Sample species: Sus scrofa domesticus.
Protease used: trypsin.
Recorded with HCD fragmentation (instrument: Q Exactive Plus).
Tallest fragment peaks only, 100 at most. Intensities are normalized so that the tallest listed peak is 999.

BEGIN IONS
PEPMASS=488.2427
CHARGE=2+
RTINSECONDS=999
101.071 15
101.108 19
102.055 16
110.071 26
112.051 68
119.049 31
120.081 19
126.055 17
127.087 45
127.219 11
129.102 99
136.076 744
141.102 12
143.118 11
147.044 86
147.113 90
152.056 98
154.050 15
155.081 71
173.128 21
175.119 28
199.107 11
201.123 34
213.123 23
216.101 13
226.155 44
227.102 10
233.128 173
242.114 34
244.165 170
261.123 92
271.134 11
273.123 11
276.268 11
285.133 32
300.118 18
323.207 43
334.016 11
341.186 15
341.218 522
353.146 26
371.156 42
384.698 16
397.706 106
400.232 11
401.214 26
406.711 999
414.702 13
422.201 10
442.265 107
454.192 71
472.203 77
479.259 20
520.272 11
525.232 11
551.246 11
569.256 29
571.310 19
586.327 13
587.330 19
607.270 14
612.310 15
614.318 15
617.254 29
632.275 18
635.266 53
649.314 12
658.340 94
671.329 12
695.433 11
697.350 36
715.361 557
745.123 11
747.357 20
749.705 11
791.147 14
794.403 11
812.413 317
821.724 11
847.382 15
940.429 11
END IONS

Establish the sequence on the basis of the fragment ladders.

Precursor neutral mass is 974.471 Da (m/z 488.2427, charge state 2+).

y series from the C-terminal end, starting value H2O + H+ (19.018):
y1 147.113: +128.095 = K
y2 244.165: +97.052 = P
y3 341.218: +97.053 = P
y4 442.265: +101.047 = T
y5 571.310: +129.045 = E
y6 658.340: +87.030 = S
y7 715.361: +57.021 = G
y8 812.413: +97.052 = P
Gap from the last y ion to MH+: 163.07 = Y

With a proton (1.007) as the starting point, the b ladder from the N-terminus reads:
b2 261.123: +260.116 = a gap that fits L/I + M(+15.99), or P + Y (order open)
b 635.266: +374.143 = residues left unassigned
From the last b ion to the whole peptide (MH+ - H2O): 322.20 = residues left unassigned

It matches YPGSETPPK, which is 974.471 Da by calculation.

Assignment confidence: 0.99
Fragment ions: imm K = 101.108, imm E = 102.055, int(PG-CO) = 127.087, y1-H2O = 129.102, imm Y = 136.076, y1 = 147.113, int(PG) = 155.081, int(TP) = 199.107, y4-NH3(2+) = 213.123, y2-H2O = 226.155, a2 = 233.128, int(PGS) = 242.114, y2 = 244.165, b2 = 261.123, y3-H2O = 323.207, y3 = 341.218, int(PGSE) = 371.156, y8-H2O(2+) = 397.706, y8(2+) = 406.711, y4 = 442.265, int(PGSET) = 472.203, int(PGSETP) = 569.256, y5 = 571.310, a6 = 607.270, b6-H2O = 617.254, b6 = 635.266, y6 = 658.340, y7-H2O = 697.350, y7 = 715.361, y8-H2O = 794.403, y8 = 812.413